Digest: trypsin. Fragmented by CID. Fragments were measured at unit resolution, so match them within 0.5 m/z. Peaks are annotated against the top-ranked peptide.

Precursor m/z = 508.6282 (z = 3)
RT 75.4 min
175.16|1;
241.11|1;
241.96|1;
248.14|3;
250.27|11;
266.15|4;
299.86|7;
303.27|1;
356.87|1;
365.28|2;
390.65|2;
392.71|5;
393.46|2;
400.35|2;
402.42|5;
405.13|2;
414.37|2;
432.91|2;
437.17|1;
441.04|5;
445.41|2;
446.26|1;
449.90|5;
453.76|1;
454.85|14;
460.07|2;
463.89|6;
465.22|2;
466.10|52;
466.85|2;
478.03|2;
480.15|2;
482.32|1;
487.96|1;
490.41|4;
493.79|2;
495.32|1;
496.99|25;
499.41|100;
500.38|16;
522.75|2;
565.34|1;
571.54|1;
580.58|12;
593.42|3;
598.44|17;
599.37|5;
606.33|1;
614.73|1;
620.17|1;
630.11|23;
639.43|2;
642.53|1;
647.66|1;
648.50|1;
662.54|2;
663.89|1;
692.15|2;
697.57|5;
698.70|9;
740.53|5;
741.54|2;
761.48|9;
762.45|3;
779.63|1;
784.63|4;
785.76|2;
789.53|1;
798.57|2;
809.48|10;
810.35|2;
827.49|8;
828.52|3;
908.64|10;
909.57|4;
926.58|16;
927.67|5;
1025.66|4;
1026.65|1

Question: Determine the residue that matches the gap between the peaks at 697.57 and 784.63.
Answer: That is a gap of 87.06, so it matches serine (S) (residue mass 87.03).

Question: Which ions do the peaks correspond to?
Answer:
* 402.42 = y3
* 499.41 = y4
* 250.27 = y4++
* 598.44 = y5
* 299.86 = y5++
* 697.57 = y6
* 784.63 = y7
* 392.71 = y7++
* 580.58 = y10++
* 630.11 = y11++
* 698.70 = y12++
* 266.15 = b3
* 365.28 = b4
* 593.42 = b6
* 740.53 = b7
* 827.49 = b8
* 926.58 = b9
* 463.89 = b9++
* 1025.66 = b10
* 248.14 = b3-H2O
* 809.48 = b8-H2O
* 908.64 = b9-H2O
* 454.85 = b9-H2O++
* 466.10 = y12+++ or y8++
* 500.38 = y4 M+1
* 599.37 = y5 M+1
* 741.54 = b7 M+1
* 785.76 = y7 M+1
* 810.35 = b8-H2O M+1
* 828.52 = b8 M+1
* 909.57 = b9-H2O M+1
* 927.67 = b9 M+1
* 1026.65 = b10 M+1

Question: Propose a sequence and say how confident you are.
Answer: GAHVDLFSVVPVKR, probability 0.99

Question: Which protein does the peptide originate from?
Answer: succinate dehydrogenase (sdhA, A0A0H3K851), residues 26 to 39.